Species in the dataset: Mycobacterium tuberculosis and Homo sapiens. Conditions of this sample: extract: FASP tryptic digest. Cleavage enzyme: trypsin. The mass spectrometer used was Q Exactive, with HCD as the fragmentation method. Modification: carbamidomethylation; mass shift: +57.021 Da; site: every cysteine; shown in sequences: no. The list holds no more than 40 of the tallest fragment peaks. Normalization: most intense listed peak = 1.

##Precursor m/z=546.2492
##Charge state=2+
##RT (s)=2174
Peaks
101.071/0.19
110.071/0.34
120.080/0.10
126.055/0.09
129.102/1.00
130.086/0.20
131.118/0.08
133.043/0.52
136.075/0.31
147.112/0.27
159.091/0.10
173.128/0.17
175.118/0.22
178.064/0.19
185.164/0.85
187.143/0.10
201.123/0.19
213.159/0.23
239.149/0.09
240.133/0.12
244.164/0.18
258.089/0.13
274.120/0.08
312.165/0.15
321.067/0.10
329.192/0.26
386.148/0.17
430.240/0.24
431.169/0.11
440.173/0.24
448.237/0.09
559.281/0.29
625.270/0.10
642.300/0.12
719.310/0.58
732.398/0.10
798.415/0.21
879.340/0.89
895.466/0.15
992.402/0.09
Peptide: not identified
Measured neutral mass: 1090.484 Da